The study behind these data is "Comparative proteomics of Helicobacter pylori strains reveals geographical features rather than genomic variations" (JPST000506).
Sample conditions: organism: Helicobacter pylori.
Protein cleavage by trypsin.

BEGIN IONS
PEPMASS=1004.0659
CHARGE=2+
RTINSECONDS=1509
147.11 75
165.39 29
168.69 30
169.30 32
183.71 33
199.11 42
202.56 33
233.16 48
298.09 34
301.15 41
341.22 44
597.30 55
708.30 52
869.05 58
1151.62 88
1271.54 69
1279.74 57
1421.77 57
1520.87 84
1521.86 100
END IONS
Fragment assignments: [(147.11, "y1 +K"), (1279.74, "y11"), (1520.87, "y14 +GAI"), (301.15, "b4"), (597.30, "b8-H2O"), (341.22, "internal NLL"), (1521.86, "y14 isotope")]
Candidate: SGVGSVGAISNHLIEVNLLK (prob. 90%)
Modifications: none; Formula: C88H151N25O28; Calculated monoisotopic mass: 2006.1160 Da; Explained intensity: 43%; Bonds covered: 4 of 19; Taxon: Helicobacter pylori; Order not shown by the fragments: S1-G4, S5-V6, G7-I9, S10-L19